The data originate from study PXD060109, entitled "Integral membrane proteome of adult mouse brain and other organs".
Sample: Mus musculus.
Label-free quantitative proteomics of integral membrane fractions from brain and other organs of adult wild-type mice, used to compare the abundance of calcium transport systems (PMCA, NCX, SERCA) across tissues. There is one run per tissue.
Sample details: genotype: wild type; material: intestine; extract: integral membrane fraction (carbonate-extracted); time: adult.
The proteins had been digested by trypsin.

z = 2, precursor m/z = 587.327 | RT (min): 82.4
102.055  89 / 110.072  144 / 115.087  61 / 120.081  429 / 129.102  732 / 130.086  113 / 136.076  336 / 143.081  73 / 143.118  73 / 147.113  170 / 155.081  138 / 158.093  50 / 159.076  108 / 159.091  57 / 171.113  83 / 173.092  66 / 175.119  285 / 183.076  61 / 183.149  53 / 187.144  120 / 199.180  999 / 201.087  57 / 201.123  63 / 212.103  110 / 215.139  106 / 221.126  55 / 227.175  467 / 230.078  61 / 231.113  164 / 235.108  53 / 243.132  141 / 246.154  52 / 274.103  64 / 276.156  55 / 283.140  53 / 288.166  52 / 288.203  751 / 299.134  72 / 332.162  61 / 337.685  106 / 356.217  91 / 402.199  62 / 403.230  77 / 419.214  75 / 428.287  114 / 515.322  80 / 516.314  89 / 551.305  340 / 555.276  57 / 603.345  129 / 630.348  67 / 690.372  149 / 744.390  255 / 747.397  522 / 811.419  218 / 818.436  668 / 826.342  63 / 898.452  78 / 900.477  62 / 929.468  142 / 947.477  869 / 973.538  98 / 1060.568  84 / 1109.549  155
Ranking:
1. LLEAGSSLDIR | 99%
Formula: C50H88N14O18
Calculated monoisotopic mass: 1172.6401 Da
Explained intensity: 53%
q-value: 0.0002
Protein match: Palmitoyltransferase ZDHHC13 (Zdhhc13, Q9CWU2)
Residues: 236-246
Protein's organism: Mus musculus
Residues whose order the peaks leave open: none
Peak annotations:
| m/z | ion |
|---|---|
| 175.119 | y1 |
| 288.203 | y2 |
| 403.230 | y3 |
| 516.314 | y4 |
| 603.345 | y5 |
| 690.372 | y6 |
| 747.397 | y7 |
| 818.436 | y8 |
| 947.477 | y9 |
| 1060.568 | y10 |
| 227.175 | b2 |
| 356.217 | b3 |
| 158.093 | y1-NH3 |
| 929.468 | y9-H2O |
| 199.180 | a2 |
| 173.092 | int(EA-CO) |
| 183.076 | int(EA-H2O) |
| 201.087 | int(EA) |
| 201.123 | int(SL) |
| 215.139 | int(LE-CO) |
| 243.132 | int(LE) |
| 102.055 | immonium E |
Likely also present: FTTPGFPNSPYPAHAR, 3+, precursor 587.29. Ions: y2 246.154, y5 551.305, y7 811.419, y8 898.452, y10 1109.549